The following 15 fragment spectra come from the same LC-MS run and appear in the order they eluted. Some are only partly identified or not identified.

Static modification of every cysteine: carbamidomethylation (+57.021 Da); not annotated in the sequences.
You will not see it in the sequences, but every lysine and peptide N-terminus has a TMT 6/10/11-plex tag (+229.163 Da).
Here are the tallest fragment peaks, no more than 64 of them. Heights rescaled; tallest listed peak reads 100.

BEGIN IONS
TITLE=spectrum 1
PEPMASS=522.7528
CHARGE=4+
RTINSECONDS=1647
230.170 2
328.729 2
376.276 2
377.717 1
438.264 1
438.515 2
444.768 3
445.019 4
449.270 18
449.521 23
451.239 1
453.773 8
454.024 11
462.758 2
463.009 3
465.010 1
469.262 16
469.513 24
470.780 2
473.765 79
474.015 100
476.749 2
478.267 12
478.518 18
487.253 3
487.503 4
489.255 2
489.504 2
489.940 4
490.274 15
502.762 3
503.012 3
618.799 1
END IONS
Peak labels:
376.276,y1 +K
451.239,y5++
377.717,b2++ +KS(+79.97)
470.780,y6-H3PO4++
618.799,y8-H3PO4++
328.729,b2-H3PO4++
476.749,b4-H3PO4++
230.170,cleaved tag
Ranking: {"KS(+79.97)S(+79.97)EHTRTS(+79.97)K": 0.40, "KS(+79.97)S(+79.97)EHTRT(+79.97)SK": 0.20, "KS(+79.97)S(+79.97)EHT(+79.97)RTSK": 0.15, "other": 0.25}
Positional isomers that this scan does not fully resolve.

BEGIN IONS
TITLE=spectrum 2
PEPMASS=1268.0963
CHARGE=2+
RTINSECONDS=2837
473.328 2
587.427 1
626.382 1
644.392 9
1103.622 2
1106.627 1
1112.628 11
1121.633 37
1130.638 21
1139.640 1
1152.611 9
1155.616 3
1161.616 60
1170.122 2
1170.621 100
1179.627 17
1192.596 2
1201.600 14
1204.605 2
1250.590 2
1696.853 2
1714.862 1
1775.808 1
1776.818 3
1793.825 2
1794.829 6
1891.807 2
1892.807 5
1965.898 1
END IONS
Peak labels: no ion series assigned
Ranking: unknown

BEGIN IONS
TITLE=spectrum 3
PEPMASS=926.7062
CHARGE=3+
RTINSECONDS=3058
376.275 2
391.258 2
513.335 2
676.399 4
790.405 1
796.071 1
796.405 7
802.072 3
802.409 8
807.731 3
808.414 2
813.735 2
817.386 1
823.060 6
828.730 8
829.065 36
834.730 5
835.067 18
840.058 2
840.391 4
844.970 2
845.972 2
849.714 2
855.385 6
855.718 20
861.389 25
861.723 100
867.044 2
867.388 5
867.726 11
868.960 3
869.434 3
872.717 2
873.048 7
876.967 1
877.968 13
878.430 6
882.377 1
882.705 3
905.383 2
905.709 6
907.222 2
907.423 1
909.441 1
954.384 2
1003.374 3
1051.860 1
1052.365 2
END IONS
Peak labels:
376.275,y1 +K
513.335,y2 +H
676.399,y3 +Y
391.258,b3++ +GKH
1051.860,b12++
1052.365,b12++ M+1
Ranking: {"GKHS(+79.97)S(+79.97)S(+79.97)NNS(+79.97)YM(+15.99)DYHK": 0.30, "GKHSS(+79.97)S(+79.97)NNS(+79.97)Y(+79.97)M(+15.99)DYHK": 0.05, "GKHS(+79.97)SS(+79.97)NNS(+79.97)Y(+79.97)M(+15.99)DYHK": 0.05, "GKHS(+79.97)S(+79.97)SNNS(+79.97)Y(+79.97)M(+15.99)DYHK": 0.05, "other": 0.55}
Positional isomers that this scan does not fully resolve.

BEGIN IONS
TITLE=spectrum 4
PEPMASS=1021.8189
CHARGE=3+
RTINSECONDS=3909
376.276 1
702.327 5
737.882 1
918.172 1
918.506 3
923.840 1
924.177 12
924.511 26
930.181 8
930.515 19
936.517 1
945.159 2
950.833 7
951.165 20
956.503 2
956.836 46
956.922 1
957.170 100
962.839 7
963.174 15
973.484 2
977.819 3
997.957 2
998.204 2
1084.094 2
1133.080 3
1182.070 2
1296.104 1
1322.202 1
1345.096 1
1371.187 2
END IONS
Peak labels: no ion series assigned
Ranking: unassigned

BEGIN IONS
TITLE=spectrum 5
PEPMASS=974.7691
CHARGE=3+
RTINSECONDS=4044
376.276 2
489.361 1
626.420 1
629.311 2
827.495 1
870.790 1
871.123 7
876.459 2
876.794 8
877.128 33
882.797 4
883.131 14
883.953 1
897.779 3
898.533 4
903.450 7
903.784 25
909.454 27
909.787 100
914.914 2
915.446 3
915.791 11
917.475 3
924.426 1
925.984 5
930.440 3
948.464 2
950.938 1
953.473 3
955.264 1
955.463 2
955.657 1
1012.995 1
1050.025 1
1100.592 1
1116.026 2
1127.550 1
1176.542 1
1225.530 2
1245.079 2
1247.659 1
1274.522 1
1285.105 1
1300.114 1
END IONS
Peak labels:
376.276,y1 +K
489.361,y2 +I
626.420,y3 +H
827.495,y5 +SN
898.533,y6 +A
1100.592,y8 +SD
1247.659,y9 +F
629.311,b4-H3PO4
Ranking: {"S(+79.97)NSEKS(+79.97)S(+79.97)QEFSDASNHIK": 0.40, "SNS(+79.97)EKS(+79.97)S(+79.97)QEFSDASNHIK": 0.40, "other": 0.20}
Positional isomers that this scan does not fully resolve.

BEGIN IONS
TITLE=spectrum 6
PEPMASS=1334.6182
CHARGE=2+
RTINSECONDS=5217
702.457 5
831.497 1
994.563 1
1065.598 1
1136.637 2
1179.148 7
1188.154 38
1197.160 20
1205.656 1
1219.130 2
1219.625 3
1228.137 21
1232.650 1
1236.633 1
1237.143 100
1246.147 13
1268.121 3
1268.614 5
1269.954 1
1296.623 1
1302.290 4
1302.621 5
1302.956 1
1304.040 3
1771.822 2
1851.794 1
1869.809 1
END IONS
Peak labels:
702.457,b2 +KD
831.497,b3 +E
994.563,b4 +Y
1065.598,b5 +A
1136.637,b6 +A
1205.656,b7-H3PO4
Ranking: {"KDEYAAS(+79.97)TNNS(+79.97)S(+79.97)NLVK": 0.40, "KDEYAAS(+79.97)T(+79.97)NNSS(+79.97)NLVK": 0.25, "KDEYAAS(+79.97)T(+79.97)NNS(+79.97)SNLVK": 0.20, "KDEYAAST(+79.97)NNS(+79.97)S(+79.97)NLVK": 0.05}
Positional isomers that this scan does not fully resolve.

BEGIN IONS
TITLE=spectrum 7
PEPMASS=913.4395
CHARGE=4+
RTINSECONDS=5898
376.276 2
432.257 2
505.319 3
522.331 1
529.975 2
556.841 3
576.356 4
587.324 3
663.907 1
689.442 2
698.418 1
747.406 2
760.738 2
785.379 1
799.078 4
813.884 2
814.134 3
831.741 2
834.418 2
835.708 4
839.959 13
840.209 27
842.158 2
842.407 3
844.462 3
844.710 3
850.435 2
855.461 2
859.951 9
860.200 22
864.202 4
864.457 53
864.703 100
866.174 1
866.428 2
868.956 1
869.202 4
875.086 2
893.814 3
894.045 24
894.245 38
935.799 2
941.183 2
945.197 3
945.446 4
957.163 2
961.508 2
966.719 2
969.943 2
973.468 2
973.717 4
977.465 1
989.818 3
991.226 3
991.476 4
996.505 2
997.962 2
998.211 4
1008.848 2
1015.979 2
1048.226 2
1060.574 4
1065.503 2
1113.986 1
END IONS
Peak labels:
432.257,y4
961.508,y9
1060.574,y10 +V
850.435,y13++ +KS(+79.97)D
1113.986,y17++
587.324,b3 +IED
522.331,b5++ +KV
556.841,b6-H3PO4++
663.907,b8-H3PO4++
747.406,b9-H3PO4++
Ranking: {"IEDKVS(+79.97)TIS(+79.97)ACEKS(+79.97)DVNVTTNGISR": 0.75, "IEDKVST(+79.97)IS(+79.97)ACEKS(+79.97)DVNVTTNGISR": 0.05, "IEDKVS(+79.97)T(+79.97)ISACEKS(+79.97)DVNVTTNGISR": 0.05, "other": 0.15}
Positional isomers that this scan does not fully resolve.

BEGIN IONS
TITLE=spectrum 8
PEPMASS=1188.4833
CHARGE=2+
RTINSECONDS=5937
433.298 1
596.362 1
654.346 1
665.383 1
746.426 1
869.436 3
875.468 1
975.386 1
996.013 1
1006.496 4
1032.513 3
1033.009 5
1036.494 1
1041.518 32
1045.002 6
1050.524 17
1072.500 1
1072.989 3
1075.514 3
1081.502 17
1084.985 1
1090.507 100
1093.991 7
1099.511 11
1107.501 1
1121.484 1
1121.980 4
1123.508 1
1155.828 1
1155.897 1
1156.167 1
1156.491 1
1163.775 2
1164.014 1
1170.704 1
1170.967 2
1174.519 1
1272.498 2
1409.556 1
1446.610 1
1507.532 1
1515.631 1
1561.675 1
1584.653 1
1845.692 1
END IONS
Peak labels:
433.298,y2 +GK
596.362,y3 +Y
1507.532,y9
654.346,b3 +YFN
869.436,b5 +TN
1006.496,b6 +H
1446.610,b9 +S(+79.97)IC
665.383,y4-H3PO4
1272.498,y8-H3PO4
1409.556,y9-H3PO4
1075.514,b7-H3PO4
1515.631,b10-H3PO4
1845.692,b12-H3PO4
Ranking: {"YFNTNHS(+79.97)ICS(+79.97)S(+79.97)YGK": 0.90}

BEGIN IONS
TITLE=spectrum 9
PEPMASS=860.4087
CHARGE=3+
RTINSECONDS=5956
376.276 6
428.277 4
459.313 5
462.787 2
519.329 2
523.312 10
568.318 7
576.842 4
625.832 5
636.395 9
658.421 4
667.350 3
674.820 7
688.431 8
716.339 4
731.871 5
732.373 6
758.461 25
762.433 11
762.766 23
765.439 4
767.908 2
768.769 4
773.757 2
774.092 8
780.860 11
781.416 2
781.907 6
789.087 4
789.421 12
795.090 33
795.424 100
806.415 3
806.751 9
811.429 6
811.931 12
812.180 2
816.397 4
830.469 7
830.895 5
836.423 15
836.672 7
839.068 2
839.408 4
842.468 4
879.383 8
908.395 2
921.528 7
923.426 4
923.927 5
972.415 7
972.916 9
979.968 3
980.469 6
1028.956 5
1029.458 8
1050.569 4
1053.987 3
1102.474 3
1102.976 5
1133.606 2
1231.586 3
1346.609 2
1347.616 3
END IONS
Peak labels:
376.276,y1 +K
523.312,y2 +M(+15.99)
636.395,y3 +I
765.439,y4 +E
921.528,y6 +VG
1050.569,y7 +E
1231.586,y8 +T(+79.97)
1346.609,y9 +D
674.820,b7++
879.383,b10++ +T(+79.97)EV
972.415,b12++ +GE
1028.956,b13++ +I
1102.474,b14++ +M(+15.99)
459.313,y2-CH4SO
758.461,y5-CH4SO
1133.606,y8-H3PO4
428.277,b4-H3PO4++
568.318,b6-H3PO4++
625.832,b7-H3PO4++
716.339,b8-H3PO4++
780.860,b9-H3PO4++
923.426,b12-H3PO4++
979.968,b13-H3PO4++
923.927,b12-H3PO4++ M+1
972.916,b12++ M+1
980.469,b13-H3PO4++ M+1
1029.458,b13++ M+1
1102.976,b14++ M+1
1347.616,y9 M+1
Ranking: {"KQAS(+79.97)S(+79.97)IDT(+79.97)EVGEIM(+15.99)K": 0.95}

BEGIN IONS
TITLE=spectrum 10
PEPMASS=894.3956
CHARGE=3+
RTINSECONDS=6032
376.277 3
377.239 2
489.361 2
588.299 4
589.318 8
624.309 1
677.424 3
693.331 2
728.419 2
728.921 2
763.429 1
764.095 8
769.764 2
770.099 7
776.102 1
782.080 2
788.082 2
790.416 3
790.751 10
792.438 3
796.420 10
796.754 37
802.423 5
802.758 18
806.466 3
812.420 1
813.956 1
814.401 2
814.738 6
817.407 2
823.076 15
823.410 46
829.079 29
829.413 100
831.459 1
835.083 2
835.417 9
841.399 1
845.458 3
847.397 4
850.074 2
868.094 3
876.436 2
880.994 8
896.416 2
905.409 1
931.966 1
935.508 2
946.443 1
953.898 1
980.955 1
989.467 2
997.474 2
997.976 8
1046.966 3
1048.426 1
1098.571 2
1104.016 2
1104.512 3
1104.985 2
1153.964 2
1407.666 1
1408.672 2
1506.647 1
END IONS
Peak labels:
376.277,y1 +K
489.361,y2 +L
677.424,y4 +GM
806.466,y5 +E
935.508,y6 +E
1098.571,y7 +Y
728.419,y8++ +K
624.309,b3 +S(+79.97)RA
693.331,b4-H3PO4
953.898,b11-H3PO4++
728.921,y8++ M+1
Ranking: {"S(+79.97)RAS(+79.97)S(+79.97)TS(+79.97)KYEEGMLK": 0.45, "S(+79.97)RAS(+79.97)S(+79.97)T(+79.97)SKYEEGMLK": 0.20, "S(+79.97)RAS(+79.97)ST(+79.97)S(+79.97)KYEEGMLK": 0.15, "S(+79.97)RASS(+79.97)T(+79.97)S(+79.97)KYEEGMLK": 0.05}
Positional isomers that this scan does not fully resolve.

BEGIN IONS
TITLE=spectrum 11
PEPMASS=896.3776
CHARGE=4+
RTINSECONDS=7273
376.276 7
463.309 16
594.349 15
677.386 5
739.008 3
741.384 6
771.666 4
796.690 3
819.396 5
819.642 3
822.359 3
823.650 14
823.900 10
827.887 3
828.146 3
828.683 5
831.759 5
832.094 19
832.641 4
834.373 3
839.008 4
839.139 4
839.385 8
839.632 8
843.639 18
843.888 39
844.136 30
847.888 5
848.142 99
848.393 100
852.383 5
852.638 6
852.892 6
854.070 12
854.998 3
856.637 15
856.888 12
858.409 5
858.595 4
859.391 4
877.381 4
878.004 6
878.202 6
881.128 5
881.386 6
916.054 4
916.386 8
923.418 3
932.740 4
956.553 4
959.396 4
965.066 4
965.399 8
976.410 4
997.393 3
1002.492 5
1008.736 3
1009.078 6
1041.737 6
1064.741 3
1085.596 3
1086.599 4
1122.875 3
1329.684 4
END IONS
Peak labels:
376.276,y1 +K
463.309,y2 +S
594.349,y3 +M
741.384,y4 +M(+15.99)
1002.492,y6 +NF
956.553,b6
1085.596,b7 +E
677.386,y4-CH4SO
1086.599,b7 M+1
Ranking: {"LEEIIEENES(+79.97)HT(+79.97)ERT(+79.97)EGDNFM(+15.99)MSK": 0.75, "other": 0.25}

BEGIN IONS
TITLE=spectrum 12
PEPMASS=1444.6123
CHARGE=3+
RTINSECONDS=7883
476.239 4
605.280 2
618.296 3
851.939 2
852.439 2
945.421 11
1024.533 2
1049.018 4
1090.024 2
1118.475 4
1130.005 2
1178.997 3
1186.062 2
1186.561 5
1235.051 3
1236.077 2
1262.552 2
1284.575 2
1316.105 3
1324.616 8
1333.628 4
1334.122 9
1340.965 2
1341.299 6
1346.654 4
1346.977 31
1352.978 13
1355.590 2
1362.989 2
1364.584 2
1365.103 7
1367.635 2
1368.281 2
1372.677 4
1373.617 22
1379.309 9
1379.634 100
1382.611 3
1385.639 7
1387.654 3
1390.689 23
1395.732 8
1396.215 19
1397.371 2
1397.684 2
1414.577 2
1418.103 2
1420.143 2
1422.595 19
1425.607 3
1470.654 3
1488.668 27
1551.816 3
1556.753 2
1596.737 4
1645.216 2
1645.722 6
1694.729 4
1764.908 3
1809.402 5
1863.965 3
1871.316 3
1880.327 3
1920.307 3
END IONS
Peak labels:
1024.533,y6
1488.668,y10
476.239,b2 +MD
605.280,b3 +E
945.421,b6 +PQD
1422.595,b19++
1390.689,y10-H3PO4
1470.654,y10-H2O
1645.216,y23-H3PO4++
1920.307,y27-NH3++
1645.722,y23-H3PO4++ M+1
Ranking: {"MDEPQDYGKS(+79.97)NS(+79.97)RNDEMLDPEAS(+79.97)FWGEEK": 0.65, "MDEPQDY(+79.97)GKS(+79.97)NSRNDEMLDPEAS(+79.97)FWGEEK": 0.10, "MDEPQDY(+79.97)GKSNS(+79.97)RNDEMLDPEAS(+79.97)FWGEEK": 0.10}
Positional isomers that this scan does not fully resolve.

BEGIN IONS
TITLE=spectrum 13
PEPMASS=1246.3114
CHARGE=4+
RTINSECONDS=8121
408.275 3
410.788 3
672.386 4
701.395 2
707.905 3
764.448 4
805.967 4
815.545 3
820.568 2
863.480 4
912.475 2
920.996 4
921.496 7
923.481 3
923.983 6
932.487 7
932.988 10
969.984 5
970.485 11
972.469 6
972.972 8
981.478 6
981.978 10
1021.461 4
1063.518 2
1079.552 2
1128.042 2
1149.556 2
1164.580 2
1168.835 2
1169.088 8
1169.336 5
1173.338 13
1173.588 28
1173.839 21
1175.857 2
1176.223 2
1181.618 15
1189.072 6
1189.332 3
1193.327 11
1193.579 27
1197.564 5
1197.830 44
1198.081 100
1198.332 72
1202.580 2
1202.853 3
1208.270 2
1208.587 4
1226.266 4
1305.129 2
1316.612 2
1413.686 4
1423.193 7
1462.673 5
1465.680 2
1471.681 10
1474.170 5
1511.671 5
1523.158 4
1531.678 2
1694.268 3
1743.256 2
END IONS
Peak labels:
820.568,y3 +SKK
410.788,y3++
981.478,y12++
815.545,b3 +LKD
408.275,b3++
672.386,b8++
707.905,b9++ +A
764.448,b10++ +L
912.475,b12++ +T(+79.97)D
969.984,b13++ +D
701.395,y8-H3PO4++
932.487,y12-H3PO4++
972.469,y12-H2O++
972.972,y12-NH3++
805.967,b11-H3PO4++
863.480,b12-H3PO4++
920.996,b13-H3PO4++
921.496,b13-H3PO4++ M+1
932.988,y12-H3PO4++ M+1
981.978,y12++ M+1
Ranking: {"LKDEGNVEALT(+79.97)DDGEEGS(+79.97)IDEADPYSDYFSS(+79.97)DSKK": 0.25, "LKDEGNVEALT(+79.97)DDGEEGS(+79.97)IDEADPYSDYFS(+79.97)SDSKK": 0.25, "LKDEGNVEALT(+79.97)DDGEEGSIDEADPYS(+79.97)DYFSS(+79.97)DSKK": 0.15, "LKDEGNVEALT(+79.97)DDGEEGSIDEADPYS(+79.97)DYFS(+79.97)SDSKK": 0.15, "other": 0.20}
Positional isomers that this scan does not fully resolve.

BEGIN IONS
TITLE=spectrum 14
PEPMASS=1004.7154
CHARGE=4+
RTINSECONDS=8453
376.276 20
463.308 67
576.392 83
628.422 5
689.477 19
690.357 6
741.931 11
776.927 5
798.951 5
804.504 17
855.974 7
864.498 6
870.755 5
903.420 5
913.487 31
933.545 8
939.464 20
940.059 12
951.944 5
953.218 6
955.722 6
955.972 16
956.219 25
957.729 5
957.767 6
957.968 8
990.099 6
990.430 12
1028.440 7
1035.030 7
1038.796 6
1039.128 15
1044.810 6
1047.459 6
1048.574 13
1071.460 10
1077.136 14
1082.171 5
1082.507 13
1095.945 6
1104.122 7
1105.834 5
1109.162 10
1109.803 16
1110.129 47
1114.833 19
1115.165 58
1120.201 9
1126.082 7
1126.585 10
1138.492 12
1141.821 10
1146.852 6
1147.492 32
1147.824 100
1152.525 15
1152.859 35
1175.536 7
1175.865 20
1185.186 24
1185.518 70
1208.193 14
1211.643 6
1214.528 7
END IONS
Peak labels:
376.276,y1 +K
463.308,y2 +S
576.392,y3 +L
689.477,y4 +I
804.504,y5 +D
933.545,y6 +E
1048.574,y7 +D
1211.643,y8 +Y
1095.945,y16++
741.931,b6++
798.951,b7++ +N
855.974,b8++ +N
913.487,b9++ +D
1035.030,b12++ +GAD
690.357,b12+++
990.099,b18+++
1028.440,b19+++ +D
1071.460,b20+++ +E
1109.803,b21+++ +D
1147.492,b22+++ +I
1185.186,b23+++ +L
628.422,b5-H3PO4++
864.498,b9-H3PO4++
1126.082,b14-H3PO4++
990.430,b18+++ M+1
1110.129,b21+++ M+1
1126.585,b14-H3PO4++ M+1
1147.824,b22+++ M+1
1185.518,b23+++ M+1
Ranking: {"KKES(+79.97)LENNDGADS(+79.97)ICS(+79.97)EYDEDILSK": 0.90}

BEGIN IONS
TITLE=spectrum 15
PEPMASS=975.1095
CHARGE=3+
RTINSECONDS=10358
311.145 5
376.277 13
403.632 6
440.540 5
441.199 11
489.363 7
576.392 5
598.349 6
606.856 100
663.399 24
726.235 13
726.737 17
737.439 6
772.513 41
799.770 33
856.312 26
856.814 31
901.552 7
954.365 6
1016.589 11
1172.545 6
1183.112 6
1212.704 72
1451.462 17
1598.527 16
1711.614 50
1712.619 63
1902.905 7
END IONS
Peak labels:
376.277,y1 +K
489.363,y2 +L
576.392,y3 +S
772.513,y5 +PV
901.552,y6 +E
1016.589,y7 +D
1212.704,y9 +PV
606.856,y9++
663.399,y10++ +I
1451.462,b9
1598.527,b10 +F
1711.614,b11 +I
598.349,y9-NH3++
441.199,PVDE internal
1712.619,b11 M+1
Ranking: {"S(+79.97)VSFS(+79.97)S(+79.97)EEEFIPVDEPVSLK": 0.30, "S(+79.97)VS(+79.97)FSS(+79.97)EEEFIPVDEPVSLK": 0.25, "S(+79.97)VS(+79.97)FS(+79.97)SEEEFIPVDEPVSLK": 0.25, "SVS(+79.97)FS(+79.97)S(+79.97)EEEFIPVDEPVSLK": 0.10}
Positional isomers that this scan does not fully resolve.

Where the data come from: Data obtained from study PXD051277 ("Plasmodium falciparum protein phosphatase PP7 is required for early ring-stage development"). In terms of species, the sample is from Plasmodium falciparum 3D7. Saponin-lysed schizont pellets, urea lysis, LysC/trypsin digestion, TMT10plex labelling and pooling, SMOAC (TiO2 then Fe-NTA) phosphopeptide enrichment, basic reversed-phase fractionation; Orbitrap Eclipse with HCD MS2 or SPS-MS3 acquisition. Conditions of this sample: strain: 3D7 DiCre PP7-HA:loxP; material: schizonts (saponin-lysed parasite pellet); medium: RPMI 1640 with Albumax II in human erythrocytes; extract: SMOAC phosphopeptide enrichment, basic reversed-phase fractionation; tmt channels: vehicle (DMSO) vs rapamycin-induced PP7 disruption, 5 each; fraction: fraction 4. The protein sample was treated with trypsin for digestion. Peptides were fragmented with CID and the spectra were recorded on Orbitrap Eclipse.